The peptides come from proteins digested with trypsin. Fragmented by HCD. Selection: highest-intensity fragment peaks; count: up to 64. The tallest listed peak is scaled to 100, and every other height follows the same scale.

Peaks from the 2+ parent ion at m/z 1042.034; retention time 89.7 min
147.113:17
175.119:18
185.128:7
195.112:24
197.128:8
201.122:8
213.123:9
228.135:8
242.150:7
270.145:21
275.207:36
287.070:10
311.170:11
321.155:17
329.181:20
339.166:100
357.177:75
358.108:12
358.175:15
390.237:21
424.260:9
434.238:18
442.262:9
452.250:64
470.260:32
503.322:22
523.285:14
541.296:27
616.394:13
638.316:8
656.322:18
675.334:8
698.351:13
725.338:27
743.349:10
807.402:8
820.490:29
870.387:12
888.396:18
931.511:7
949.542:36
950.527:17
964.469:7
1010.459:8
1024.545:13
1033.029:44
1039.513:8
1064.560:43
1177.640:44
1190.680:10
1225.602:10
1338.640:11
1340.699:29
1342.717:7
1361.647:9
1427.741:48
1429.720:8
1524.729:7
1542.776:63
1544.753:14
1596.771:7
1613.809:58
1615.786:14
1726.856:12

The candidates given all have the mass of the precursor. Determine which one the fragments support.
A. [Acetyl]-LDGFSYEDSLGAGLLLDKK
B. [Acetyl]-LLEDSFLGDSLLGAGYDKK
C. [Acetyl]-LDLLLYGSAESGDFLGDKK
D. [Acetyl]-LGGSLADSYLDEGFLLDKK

Answer: D
Match counts for b and y ions: 6 for A, 4 for B, 4 for C and 23 for D.

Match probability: 90%
Marked peaks: 147.113 = y1, 185.128 = a2, 195.112 = b2-H2O, 201.122 = SL internal, 213.123 = b2, 242.150 = a3, 270.145 = b3, 275.207 = y2, 329.181 = a4, 339.166 = b4-H2O, 357.177 = b4, 390.237 = y3, 442.262 = a5, 452.250 = b5-H2O, 470.260 = b5, 503.322 = y4, 523.285 = b6-H2O, 541.296 = b6, 616.394 = y5, 638.316 = b7-H2O, 656.322 = b7, 725.338 = b8-H2O, 743.349 = b8, 807.402 = y14++, 820.490 = y7, 888.396 = b9-H2O, 931.511 = y8-H2O, 949.542 = y8, 964.469 = y18++, 1033.029 = parent-H2O++, 1064.560 = y9, 1177.640 = y10, 1340.699 = y11, 1427.741 = y12, 1524.729 = y13-H2O, 1542.776 = y13, 1596.771 = y14-NH3, 1613.809 = y14, 1726.856 = y15